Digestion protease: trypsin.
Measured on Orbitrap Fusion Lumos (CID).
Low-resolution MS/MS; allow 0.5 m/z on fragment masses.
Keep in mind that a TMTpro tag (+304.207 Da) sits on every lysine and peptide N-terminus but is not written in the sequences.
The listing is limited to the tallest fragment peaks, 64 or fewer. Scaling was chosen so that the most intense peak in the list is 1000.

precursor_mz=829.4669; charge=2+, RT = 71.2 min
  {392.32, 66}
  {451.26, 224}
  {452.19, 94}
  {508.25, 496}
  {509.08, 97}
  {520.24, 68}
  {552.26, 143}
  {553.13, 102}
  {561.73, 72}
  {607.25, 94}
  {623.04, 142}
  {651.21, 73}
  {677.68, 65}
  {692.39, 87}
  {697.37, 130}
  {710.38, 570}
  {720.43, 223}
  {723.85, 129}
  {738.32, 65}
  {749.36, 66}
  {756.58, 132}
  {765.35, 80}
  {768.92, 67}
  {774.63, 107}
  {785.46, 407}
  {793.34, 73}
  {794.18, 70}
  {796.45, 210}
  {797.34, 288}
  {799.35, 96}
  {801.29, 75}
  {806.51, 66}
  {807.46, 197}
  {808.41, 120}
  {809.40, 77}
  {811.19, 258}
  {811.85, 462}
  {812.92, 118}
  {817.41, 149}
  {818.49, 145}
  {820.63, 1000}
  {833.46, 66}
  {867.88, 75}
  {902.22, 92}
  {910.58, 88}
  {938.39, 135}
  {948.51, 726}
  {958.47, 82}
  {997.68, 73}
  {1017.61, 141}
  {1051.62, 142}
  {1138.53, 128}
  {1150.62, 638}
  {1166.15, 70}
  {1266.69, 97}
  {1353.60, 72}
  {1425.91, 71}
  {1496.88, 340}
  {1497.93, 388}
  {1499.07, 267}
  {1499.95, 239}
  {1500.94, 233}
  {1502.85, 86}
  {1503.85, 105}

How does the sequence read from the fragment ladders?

A precursor at m/z 829.4669 with charge 2+ means a neutral mass of 1656.919 Da.

The y series goes from the C-terminus, and its starting value is water plus a proton (19.018):
y1 451.26: +432.24 = K(+304.21)
y2 508.25: +56.99 = G
y4 710.38: +202.13 = a mass that would fit A + M, or C + V, or D + S, or T + T
y6 938.39: +228.01 = a mass that would fit D + L/I, or E + V, or M + P, or N + N
y7 1051.62: +113.23 = L/I
y8 1138.53: +86.91 = S
y9 1266.69: +128.16 = Q
What is left from the last y ion to MH+: 391.24 = S with the terminal +304.21

From a start of one proton (1.007), the b ions read from the N-terminal end:
b1 392.32: +391.31 = S with the terminal +304.21
b2 520.24: +127.92 = Q
b3 607.25: +87.01 = S
b4 720.43: +113.18 = L/I
b5 833.46: +113.03 = L/I
b6 948.51: +115.05 = D
b8 1150.62: +202.11 = a mass that would fit A + M, or C + V, or D + S, or T + T
Remainder from the last b ion to MH+ minus water: 489.30 = a mass that would fit G + K(+304.21)

Together the steps give SQSLLD{202.11}GK, with each open stretch written as its mass. Leu and Ile weigh the same, so both are written L.

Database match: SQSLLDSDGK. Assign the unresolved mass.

The gap of 202.11 is SD, calculated 202.059.
The peptide's calculated mass is 1656.918 Da.

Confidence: 99%
What each peak is: 392.32 b1 | 451.26 y1 | 452.19 y1 isotope | 508.25 y2 | 509.08 y2 isotope | 520.24 b2 | 607.25 b3 | 692.39 a4 or y4-H2O | 710.38 y4 | 720.43 b4 | 807.46 y5-H2O | 820.63 precursor-H2O++ | 833.46 b5 | 938.39 y6 | 948.51 b6 | 1017.61 b7-H2O | 1051.62 y7 | 1138.53 y8 | 1150.62 b8 | 1266.69 y9